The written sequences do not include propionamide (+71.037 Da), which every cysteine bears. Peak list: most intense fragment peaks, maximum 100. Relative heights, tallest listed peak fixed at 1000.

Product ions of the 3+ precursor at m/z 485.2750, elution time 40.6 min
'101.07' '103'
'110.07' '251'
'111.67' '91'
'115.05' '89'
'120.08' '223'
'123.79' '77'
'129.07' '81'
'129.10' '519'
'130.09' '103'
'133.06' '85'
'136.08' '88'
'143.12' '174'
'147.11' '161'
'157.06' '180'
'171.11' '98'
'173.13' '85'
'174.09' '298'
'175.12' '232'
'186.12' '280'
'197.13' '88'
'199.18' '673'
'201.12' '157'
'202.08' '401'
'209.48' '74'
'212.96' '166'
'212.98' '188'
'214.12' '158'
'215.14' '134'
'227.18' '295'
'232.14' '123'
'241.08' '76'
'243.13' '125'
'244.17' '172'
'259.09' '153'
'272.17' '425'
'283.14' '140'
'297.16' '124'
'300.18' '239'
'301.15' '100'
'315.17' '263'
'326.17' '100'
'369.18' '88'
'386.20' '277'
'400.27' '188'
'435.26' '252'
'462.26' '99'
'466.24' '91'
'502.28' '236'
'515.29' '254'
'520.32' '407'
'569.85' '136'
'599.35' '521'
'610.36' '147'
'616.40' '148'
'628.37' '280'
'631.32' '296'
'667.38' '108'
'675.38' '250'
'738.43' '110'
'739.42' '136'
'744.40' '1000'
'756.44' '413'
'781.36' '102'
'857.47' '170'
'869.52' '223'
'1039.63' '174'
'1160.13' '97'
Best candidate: NSNVGLIQLN[Deamidated]RPK, secure, 99%
Chemical formula: C62H108N20O20
Monoisotopic mass: 1452.8049 Da
Intensity explained: 32%
Backbone bonds with an ion: 10 of 12
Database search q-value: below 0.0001
Precursor neutral mass: 1452.803 Da
Residues the ladder does not order: N1-S2, G5-L6
Assignments: 101.07 = immonium Q, 129.10 = y1-H2O, 130.09 = y1-NH3, 147.11 = y1, 174.09 = a2, 202.08 = b2, 244.17 = y2, 283.14 = int SNV-H2O, 301.15 = int SNV, 400.27 = y3, 435.26 = y7++, 515.29 = y4, 520.32 = y9++, 569.85 = y10++, 628.37 = y5, 739.42 = y6-NH3, 756.44 = y6, 869.52 = y7, 1039.63 = y9

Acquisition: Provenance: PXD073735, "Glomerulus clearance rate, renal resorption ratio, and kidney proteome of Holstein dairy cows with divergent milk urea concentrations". Organism: Bos taurus. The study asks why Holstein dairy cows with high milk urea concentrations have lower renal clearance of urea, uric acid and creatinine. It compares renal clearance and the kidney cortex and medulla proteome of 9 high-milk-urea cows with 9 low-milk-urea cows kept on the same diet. Recorded for this sample: strain: German Holstein; material: kidney cortex and medulla; medium: total mixed ration, 15% crude protein. The proteins were cleaved with trypsin. Mass spectrometer: Q Exactive HF.